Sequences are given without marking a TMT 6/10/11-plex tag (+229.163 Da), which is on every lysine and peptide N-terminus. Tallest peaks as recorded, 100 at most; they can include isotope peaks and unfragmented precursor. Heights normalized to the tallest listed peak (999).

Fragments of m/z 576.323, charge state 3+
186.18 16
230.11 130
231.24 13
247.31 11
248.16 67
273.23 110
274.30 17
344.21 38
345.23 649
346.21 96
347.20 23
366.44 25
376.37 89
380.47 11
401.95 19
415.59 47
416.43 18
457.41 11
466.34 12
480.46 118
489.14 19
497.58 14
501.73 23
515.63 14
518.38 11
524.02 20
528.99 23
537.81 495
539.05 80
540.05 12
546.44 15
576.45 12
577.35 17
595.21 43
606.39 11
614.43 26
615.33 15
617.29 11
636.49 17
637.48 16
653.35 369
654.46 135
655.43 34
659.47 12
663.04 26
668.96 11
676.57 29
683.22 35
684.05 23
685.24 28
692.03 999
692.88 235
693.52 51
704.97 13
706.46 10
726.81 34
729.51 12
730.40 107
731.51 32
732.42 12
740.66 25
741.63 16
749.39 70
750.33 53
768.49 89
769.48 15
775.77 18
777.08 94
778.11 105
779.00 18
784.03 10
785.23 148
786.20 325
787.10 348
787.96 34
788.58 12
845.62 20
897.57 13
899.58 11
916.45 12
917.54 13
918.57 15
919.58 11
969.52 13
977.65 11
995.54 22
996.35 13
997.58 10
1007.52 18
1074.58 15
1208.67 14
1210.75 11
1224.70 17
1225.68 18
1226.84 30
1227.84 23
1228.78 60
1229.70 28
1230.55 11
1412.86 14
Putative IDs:
  N[+0.9840]GKAEDNYK (probable)
Modifications: deamidation on N1
Elemental formula: C67[13C]12H126N15[15N]3O24
Calculated monoisotopic mass: 1725.9506 Da
Matched intensity: 47%
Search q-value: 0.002
Measured neutral mass: 1725.947 Da
Order taken from the database: G2-E5, N7-Y8
Ion assignments:
| m/z | ion |
|---|---|
| 376.37 | y1 |
| 653.35 | y3 |
| 768.49 | y4 |
| 692.03 | y8^2+ |
| 345.23 | b1 |
| 480.46 | b5^2+ |
| 537.81 | b6^2+ |
| 676.57 | b8^2+ |
| 528.99 | b6-H2O^2+ |
| 654.46 | y3 iso1 |
| 769.48 | y4 iso1 |

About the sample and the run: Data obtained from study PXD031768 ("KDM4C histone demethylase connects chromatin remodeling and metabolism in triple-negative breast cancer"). Sample: Homo sapiens. The sample: extract: KDM4C chromatin immunoprecipitation (RIME). The proteins were cleaved with trypsin. MS/MS on LTQ Orbitrap Velos, fragmentation by CID. MS2 resolution: low (0.5 m/z tolerance).